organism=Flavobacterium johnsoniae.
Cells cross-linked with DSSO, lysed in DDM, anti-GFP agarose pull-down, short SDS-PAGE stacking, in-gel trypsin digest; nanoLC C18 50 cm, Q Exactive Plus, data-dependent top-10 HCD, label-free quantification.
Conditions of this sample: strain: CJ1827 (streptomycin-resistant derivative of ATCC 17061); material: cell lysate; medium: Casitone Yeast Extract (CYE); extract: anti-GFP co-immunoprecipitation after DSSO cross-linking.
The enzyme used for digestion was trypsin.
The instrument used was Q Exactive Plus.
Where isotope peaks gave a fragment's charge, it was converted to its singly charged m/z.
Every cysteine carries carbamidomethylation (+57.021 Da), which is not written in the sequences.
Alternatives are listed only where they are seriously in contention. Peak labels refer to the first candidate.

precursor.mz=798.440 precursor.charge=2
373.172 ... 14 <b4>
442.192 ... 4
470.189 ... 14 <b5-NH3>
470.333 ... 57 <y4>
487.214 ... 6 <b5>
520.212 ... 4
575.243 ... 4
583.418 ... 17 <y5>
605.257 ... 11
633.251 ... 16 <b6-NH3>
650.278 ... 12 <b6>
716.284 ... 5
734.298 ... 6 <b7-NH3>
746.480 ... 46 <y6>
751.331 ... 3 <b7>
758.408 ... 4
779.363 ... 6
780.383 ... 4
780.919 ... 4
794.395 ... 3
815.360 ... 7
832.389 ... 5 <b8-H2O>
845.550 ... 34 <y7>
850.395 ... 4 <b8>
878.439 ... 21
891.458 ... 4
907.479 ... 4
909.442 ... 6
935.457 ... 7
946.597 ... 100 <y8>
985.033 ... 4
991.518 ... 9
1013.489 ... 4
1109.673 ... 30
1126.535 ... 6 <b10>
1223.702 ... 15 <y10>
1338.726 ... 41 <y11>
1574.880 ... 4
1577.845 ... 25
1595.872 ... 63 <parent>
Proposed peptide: TGVDNYTVYLPLLK
Match probability: 99%
Molecular formula: C75H118N16O22; Cleavages seen: 8 of 13; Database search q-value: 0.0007; Protein: Uncharacterized conserved protein UCP016719 (Fjoh_4806, A5FAG3); Organism: Flavobacterium johnsoniae; Precursor neutral mass: 1594.865 Da; Order not fixed by the main ion series: T1-V3, P11-K14